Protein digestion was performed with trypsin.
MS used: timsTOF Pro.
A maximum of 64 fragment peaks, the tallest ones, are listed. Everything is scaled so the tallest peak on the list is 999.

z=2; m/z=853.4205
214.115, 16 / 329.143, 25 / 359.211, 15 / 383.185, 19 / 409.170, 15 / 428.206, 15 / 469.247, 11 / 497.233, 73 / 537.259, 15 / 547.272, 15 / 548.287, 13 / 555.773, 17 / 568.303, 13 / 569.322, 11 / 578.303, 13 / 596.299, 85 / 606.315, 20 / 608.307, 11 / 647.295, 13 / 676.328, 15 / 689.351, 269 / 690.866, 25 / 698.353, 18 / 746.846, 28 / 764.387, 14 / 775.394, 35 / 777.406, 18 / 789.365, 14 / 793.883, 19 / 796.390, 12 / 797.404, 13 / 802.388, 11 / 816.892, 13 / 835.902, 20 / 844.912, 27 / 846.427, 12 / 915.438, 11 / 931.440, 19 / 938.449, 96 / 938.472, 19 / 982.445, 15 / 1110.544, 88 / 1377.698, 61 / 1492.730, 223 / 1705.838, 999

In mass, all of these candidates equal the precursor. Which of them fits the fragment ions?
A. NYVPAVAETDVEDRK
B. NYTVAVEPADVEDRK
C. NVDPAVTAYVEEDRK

C. In terms of matched b and y ions, the counts are 1 for A, 1 for B and 14 for C.

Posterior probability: 99%
Assignments: 676.328 [y5] | 775.394 [y6] | 938.449 [y7] | 1110.544 [y9] | 555.773 [y9^2] | 1377.698 [y12] | 689.351 [y12^2] | 1492.730 [y13] | 796.390 [y14^2] | 214.115 [b2] | 329.143 [b3] | 497.233 [b5] | 596.299 [b6] | 931.440 [b9] | 547.272 [y9-17^2] | 409.170 [b4-17] | 578.303 [b6-18] | 568.303 [a6] | 844.912 [precursor-17^2] | 1705.838 [precursor]